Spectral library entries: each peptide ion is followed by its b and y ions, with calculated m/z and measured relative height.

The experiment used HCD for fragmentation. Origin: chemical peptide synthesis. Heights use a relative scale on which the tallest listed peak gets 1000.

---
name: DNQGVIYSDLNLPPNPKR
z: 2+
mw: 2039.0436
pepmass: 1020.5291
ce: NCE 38
ions:
  1682.9225: 60  # y15
  1526.8325: 310  # y13
  1413.7485: 390  # y12
  1250.6852: 300  # y11
  1163.6531: 110  # y10
  1048.6262: 360  # y9
  935.5421: 120  # y8
  821.4992: 110  # y7
  708.4152: 1000  # y6
  611.3624: 90  # y5
  514.2256: 130  # b5
  415.1572: 480  # b4
  400.2667: 140  # y3
  358.1357: 100  # b3
  230.0771: 160  # b2
  175.1190: 220  # y1

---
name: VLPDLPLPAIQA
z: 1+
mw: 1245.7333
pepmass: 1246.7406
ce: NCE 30
ions:
  1157.6929: 30  # b11
  1029.6343: 80  # b10
  916.5502: 130  # b9
  845.5131: 30  # b8
  822.5084: 60  # y8
  748.4603: 340  # b7
  709.4243: 360  # y7
  635.3763: 530  # b6
  612.3715: 30  # y6
  538.3235: 550  # b5
  499.2875: 980  # y5
  425.2395: 1000  # b4
  331.1976: 100  # y3
  310.2125: 170  # b3
  218.1135: 100  # y2

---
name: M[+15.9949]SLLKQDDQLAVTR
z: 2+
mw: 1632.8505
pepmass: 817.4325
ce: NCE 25
ions:
  1173.6222: 667  # y10
  1045.5272: 1000  # y9
  947.4503: 333  # b8
  917.4687: 333  # y8
  687.4148: 667  # y6
  348.1588: 667  # b3